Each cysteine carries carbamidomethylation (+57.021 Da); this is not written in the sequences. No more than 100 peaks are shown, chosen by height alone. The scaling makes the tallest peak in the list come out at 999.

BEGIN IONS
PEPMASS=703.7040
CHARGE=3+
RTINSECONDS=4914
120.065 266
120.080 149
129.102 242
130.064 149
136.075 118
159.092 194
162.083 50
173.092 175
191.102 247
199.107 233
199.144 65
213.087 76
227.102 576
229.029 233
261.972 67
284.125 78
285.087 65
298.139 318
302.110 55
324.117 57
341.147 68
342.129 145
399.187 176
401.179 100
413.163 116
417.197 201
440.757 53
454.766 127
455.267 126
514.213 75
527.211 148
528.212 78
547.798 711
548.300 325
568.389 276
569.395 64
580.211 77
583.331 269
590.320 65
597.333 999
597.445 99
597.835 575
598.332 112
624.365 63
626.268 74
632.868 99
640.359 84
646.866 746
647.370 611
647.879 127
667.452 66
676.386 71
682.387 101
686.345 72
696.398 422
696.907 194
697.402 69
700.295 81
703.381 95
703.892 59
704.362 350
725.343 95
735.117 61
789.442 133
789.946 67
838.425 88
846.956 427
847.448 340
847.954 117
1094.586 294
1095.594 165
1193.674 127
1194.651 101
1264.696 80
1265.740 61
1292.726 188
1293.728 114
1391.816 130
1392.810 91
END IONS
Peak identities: 120.065 [y1+]; 159.092 [W immonium]; 173.092 [y2-H2O+]; 191.102 [y2+]; 199.107 [int. PE-CO]; 199.144 [int. VV]; 213.087 [int. DP]; 227.102 [int. PE]; 298.139 [int. PEA]; 302.110 [int. WD]; 324.117 [int. DPE-H2O]; 342.129 [int. DPE]; 399.187 [y4-H2O+]; 401.179 [int. VWD]; 413.163 [int. DPEA]; 417.197 [y4+]; 454.766 [b9++]; 455.267 [b9++ isotope]; 514.213 [y5-H2O+]; 527.211 [int. PGADAD]; 528.212 [int. PGADAD isotope]; 547.798 [b11++]; 548.300 [b11++ isotope]; 568.389 [b5+]; 569.395 [b5+ isotope]; 597.333 [b12++]; 597.835 [b12++ isotope]; 598.332 [b12++ 2nd isotope]; 646.866 [b13++]; 647.370 [b13++ isotope]; 696.398 [b14++]; 696.907 [b14++ isotope]; 700.295 [y6-H2O+]; 789.442 [b15++]; 789.946 [b15++ isotope]; 846.956 [b16++]; 1094.586 [b11+]; 1095.594 [b11+ isotope]; 1193.674 [b12+]; 1292.726 [b13+]; 1293.728 [b13+ isotope]
Suggested sequence: KGRIIPGADADVVVWDPEAT (confidence 99%)
Molecular formula: C94H149N25O30
Precursor error: -0.0 ppm
Explained intensity: 70%
Bond coverage: 10 of 19
Protein match: Dihydropyrimidinase-related protein 5 (DPYSL5, Q9BPU6)
Location: 391-410
Measured neutral mass: 2108.090 Da
Residues the ladder does not order: K1-I5, P6-D9, A10-D11, P17-E18

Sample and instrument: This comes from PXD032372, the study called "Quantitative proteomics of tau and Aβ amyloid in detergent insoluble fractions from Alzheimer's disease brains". The sample was prepared from Homo sapiens. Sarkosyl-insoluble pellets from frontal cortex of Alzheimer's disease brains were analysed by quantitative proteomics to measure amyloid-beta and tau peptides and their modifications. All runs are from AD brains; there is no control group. The sample: material: frontal cortex; clinical group: Alzheimer's disease. The protease here was Lys-N. Spectra were acquired by HCD fragmentation; the instrument was Orbitrap Eclipse.